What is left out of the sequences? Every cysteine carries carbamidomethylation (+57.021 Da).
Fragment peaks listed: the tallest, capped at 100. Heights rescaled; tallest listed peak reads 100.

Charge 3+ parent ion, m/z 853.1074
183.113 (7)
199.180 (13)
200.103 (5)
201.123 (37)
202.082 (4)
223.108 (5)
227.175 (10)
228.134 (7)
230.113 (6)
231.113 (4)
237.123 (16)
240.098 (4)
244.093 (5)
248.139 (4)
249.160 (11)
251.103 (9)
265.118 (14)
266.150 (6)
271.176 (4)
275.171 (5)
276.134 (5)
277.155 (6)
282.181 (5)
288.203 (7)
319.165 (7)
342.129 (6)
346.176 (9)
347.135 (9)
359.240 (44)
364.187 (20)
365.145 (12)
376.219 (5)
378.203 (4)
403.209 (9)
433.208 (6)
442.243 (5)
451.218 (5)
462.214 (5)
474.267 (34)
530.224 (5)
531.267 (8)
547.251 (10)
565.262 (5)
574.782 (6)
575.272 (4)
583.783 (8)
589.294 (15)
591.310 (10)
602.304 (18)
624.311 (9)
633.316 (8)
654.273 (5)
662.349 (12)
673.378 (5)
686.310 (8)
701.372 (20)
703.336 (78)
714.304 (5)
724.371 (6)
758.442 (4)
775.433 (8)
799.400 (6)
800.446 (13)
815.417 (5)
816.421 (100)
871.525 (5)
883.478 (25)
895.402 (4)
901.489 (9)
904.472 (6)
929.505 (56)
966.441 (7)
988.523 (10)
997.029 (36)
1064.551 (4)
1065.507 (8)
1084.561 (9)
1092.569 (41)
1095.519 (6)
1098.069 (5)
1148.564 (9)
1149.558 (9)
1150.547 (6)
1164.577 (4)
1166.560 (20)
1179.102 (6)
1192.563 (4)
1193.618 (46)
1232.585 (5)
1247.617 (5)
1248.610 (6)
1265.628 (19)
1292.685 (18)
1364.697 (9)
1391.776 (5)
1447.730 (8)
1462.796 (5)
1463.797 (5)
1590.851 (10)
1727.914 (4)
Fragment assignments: y_2 288.20, y_3 359.24, y_4 474.27, y_5 589.29, y_6 703.34, y_7 816.42, y_8 929.51, y_9 1092.57, y_10 1193.62, y_11 1292.69, y_13 1462.80, y_15 1590.85, y_16 1727.91, y_19++ 997.03, y_22++ 1179.10, b_2 201.12, b_3 364.19, b_4 451.22, b_5 565.26, b_11 1095.52, b_12 1166.56, b_12++ 583.78, b_13 1265.63, b_13++ 633.32, b_14 1364.70, y_2-NH3 271.18, y_6-NH3 686.31, y_7-NH3 799.40, y_19-NH3++ 988.52, b_2-H2O 183.11, b_3-H2O 346.18, b_4-H2O 433.21, b_5-H2O 547.25, b_12-H2O++ 574.78, b_12-NH3++ 575.27, b_13-H2O 1247.62, b_13-NH3 1248.61, b_13-H2O++ 624.31, b_15-H2O 1447.73, b_15-H2O++ 724.37, int(IL-CO) 199.18, int(GAA) 200.10, int(SN) 202.08, int(YS-CO) 223.11, int(IL) 227.18, int(LN) 228.13, int(TY-CO) 237.12, int(IY-CO) 249.16, int(YS) 251.10, int(TY) 265.12, int(PPA) 266.15, int(IY) 277.16, int(YSN-H2O) 347.14, int(YSN) 365.15, int(TYI) 378.20, int(PPAH) 403.21, int(PPAHGA) 531.27, y_13 M+1 1463.80
Suggested sequence: SIYSNPPAHGAAVVTYILNDDALR, 0.99
Calculated monoisotopic mass: 2556.2973 Da; Mass error: +1.2 ppm; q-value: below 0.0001; Measured neutral mass: 2556.300 Da

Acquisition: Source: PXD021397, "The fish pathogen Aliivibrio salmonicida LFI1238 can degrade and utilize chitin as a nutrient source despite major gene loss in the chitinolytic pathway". Organism of origin: Aliivibrio salmonicida LFI1238. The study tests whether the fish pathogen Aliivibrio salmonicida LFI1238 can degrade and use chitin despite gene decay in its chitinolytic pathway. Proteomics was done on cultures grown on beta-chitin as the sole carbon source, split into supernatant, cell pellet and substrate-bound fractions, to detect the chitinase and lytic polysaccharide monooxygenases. Enzymatic digestion was performed using trypsin. These are HCD spectra acquired on Q Exactive.